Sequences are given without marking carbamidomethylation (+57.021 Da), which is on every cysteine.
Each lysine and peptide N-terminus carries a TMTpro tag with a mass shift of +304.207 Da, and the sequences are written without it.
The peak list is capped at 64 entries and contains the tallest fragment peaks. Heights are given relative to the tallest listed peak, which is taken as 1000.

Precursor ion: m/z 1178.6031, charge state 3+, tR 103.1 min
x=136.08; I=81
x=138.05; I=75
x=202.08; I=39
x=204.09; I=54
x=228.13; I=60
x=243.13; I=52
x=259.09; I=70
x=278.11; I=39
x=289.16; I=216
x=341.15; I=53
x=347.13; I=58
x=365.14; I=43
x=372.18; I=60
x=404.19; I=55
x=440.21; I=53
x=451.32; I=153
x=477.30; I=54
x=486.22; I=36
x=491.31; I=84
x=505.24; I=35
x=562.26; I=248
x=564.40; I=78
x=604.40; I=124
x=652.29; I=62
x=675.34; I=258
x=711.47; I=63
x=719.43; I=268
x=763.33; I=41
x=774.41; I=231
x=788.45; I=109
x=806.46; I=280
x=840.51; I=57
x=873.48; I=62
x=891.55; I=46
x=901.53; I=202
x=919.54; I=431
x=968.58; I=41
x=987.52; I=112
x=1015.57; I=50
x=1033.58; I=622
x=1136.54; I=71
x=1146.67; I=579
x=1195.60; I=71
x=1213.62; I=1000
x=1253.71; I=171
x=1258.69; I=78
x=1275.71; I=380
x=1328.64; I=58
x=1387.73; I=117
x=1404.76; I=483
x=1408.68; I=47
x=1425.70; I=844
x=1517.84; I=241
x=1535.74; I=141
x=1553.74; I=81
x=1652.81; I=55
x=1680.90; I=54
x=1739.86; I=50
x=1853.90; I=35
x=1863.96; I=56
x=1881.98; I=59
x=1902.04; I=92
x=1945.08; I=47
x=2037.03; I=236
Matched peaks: y3 +GGR at 289.16 | y4 +D at 404.19 | y5 +T at 505.24 | y6 +G at 562.26 | y7 +L at 675.34 | y8 +V at 774.41 | y9 +V at 873.48 | y10 +N at 987.52 | y12 +PE at 1213.62 | y13 +D at 1328.64 | y14 +P at 1425.70 | y16 +VQ at 1652.81 | y17 +S at 1739.86 | y18 +N at 1853.90 | b2 +SV at 491.31 | b3 +L at 604.40 | b4 +D at 719.43 | b5 +S at 806.46 | b6 +L at 919.54 | b7 +N at 1033.58 | b8 +L at 1146.67 | b9 +E at 1275.71 | b10 +E at 1404.76 | b11 +I at 1517.84 | b12 +Y at 1680.90 | b14 +NS at 1881.98 | y12-H2O at 1195.60 | y14-NH3 at 1408.68 | y15-H2O at 1535.74 | b5-H2O at 788.45 | b6-H2O at 901.53 | b7-H2O at 1015.57 | b9-NH3 at 1258.69 | b10-NH3 at 1387.73 | b14-H2O at 1863.96 | a6 at 891.55 | internal NS at 202.08 | internal LN at 228.13 | internal LE at 243.13 | internal EE at 259.09 | internal YN at 278.11 | internal QPD at 341.15 | internal LEE at 372.18 | internal VQPD at 440.21 | internal NLEE at 486.22 | internal PDPENV at 652.29 | imm(Y) at 136.08
Candidates, best first:
- SVLDSLNLEEIYNSVQPDPENVVLGTDGGR 0.99
Calculated mass: 3532.7858 Da; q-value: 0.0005

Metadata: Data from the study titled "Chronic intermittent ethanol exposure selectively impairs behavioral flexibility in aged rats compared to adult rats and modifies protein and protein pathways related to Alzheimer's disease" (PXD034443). The sample was obtained from Rattus norvegicus. Conditions of this sample: material: hippocampus; time: young adult (8 weeks old at start); tmt mix: ethanol gavage and water gavage rats; fraction: 24. Enzymatic digestion was performed using trypsin. The mass spectrometer used for acquisition was Q Exactive HF.